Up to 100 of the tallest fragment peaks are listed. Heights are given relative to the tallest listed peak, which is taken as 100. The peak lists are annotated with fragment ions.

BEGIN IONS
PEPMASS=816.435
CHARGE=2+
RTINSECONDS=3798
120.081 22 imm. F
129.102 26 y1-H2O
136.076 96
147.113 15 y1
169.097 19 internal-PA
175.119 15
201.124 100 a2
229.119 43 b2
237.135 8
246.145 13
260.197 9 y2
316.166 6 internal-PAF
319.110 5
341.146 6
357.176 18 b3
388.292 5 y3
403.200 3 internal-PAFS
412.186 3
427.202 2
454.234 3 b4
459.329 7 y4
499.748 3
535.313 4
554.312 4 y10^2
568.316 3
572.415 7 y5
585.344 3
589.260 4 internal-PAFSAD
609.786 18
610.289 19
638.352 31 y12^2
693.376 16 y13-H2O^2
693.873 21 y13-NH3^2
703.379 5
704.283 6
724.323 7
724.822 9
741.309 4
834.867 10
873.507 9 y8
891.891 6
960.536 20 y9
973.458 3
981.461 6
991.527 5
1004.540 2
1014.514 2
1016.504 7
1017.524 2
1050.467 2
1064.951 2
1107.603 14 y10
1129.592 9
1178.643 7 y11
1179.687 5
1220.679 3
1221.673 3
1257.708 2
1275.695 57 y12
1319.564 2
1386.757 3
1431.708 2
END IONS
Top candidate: DIQPAFSADDIAKIK [confident, 99%]
Modified residues: none
Formula: C73H118N18O24
Cleavages seen: 11 of 14
Observed mass: 1630.855 Da

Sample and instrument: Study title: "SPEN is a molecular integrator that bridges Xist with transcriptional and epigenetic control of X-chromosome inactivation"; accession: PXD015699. Sampled organism(s): Mus musculus. Recorded for this sample: material: nuclear extract; extract: GFP-trap immunoprecipitate. The sample was digested using trypsin. Fragmentation: HCD; instrument: Q Exactive HF-X.